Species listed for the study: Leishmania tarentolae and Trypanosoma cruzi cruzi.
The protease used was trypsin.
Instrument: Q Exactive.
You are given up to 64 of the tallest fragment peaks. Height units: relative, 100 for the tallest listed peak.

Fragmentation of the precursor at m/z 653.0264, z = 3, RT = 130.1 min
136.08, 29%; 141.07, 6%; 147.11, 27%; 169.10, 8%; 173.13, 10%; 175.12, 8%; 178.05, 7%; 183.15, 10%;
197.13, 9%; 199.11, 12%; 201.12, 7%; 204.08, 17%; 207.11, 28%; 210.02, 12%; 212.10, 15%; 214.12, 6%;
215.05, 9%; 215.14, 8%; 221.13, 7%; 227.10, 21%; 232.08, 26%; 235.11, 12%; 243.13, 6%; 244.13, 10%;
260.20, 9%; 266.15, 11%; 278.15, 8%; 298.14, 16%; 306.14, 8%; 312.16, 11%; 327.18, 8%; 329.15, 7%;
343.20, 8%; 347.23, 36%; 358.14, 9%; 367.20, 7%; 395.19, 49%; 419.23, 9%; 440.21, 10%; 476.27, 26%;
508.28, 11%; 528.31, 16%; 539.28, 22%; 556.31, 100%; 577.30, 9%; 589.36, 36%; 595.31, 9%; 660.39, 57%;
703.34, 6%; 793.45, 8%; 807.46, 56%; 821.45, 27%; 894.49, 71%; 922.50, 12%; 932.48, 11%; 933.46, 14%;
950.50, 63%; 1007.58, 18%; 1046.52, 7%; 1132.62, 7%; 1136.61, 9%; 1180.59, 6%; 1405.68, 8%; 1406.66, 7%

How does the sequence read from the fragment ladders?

Neutral precursor mass: 1956.057 Da, from m/z 653.0264 at charge 3+.

y ladder from the C-terminus, baseline water + proton = 19.018:
y1 147.11: +128.09 = K
y2 260.20: +113.09 = L/I
y3 347.23: +87.03 = S
y4 476.27: +129.04 = E
y5 589.36: +113.09 = L/I
y6 660.39: +71.03 = A
y7 807.46: +147.07 = F
y8 894.49: +87.03 = S
y9 1007.58: +113.09 = L/I
y10 1136.61: +129.03 = E
Last y ion to MH+: 820.45 = a gap (residues unknown)

b ions: N-terminus first, starting mass one proton (1.007):
b2 244.13: +243.12 = possibly D + K, or R + S (order not shown)
b3 343.20: +99.07 = V
b5 556.31: +213.11 = possibly G + R, or N + V (order not shown)
b(n) 821.45: +265.14 = possibly H + K (order not shown)
b(n) 950.50: +129.05 = E

Together the steps give <gap 243.12>V<gap 213.11><gap 265.14>ELSFALESLK, with each open stretch written as its mass. Any L could be I.

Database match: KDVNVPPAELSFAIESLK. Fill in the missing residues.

KD weighs 243.122, for the gap of 243.12.
NV weighs 213.111, for the gap of 213.11.
PPA weighs 265.143, for the gap of 265.14.
Whole peptide: calculated 1956.057 Da, measured 1956.057.

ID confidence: 99%
Peak annotations:
- 147.11: y1
- 169.10: internal-PA
- 173.13: internal-LS-CO
- 197.13: internal-VP
- 201.12: internal-LS
- 207.11: internal-SF-CO
- 214.12: internal-VN
- 215.14: internal-EL-CO
- 227.10: b2-NH3
- 235.11: internal-SF
- 243.13: internal-EL
- 244.13: b2
- 260.20: y2
- 266.15: internal-PPA
- 298.14: internal-PAE
- 306.14: internal-SFA
- 327.18: b6²⁺
- 329.15: internal-DVN
- 343.20: b3
- 347.23: y3
- 367.20: b7-NH3²⁺
- 395.19: internal-PPAE
- 419.23: internal-LSFA
- 440.21: b4-NH3
- 476.27: y4
- 508.28: internal-PPAEL
- 528.31: a5
- 539.28: b5-NH3
- 556.31: b5
- 589.36: y5
- 595.31: internal-PPAELS
- 660.39: y6
- 793.45: a8
- 807.46: y7
- 821.45: b8
- 894.49: y8
- 922.50: a9
- 932.48: b9-H2O
- 933.46: b9-NH3
- 950.50: b9
- 1007.58: y9
- 1136.61: y10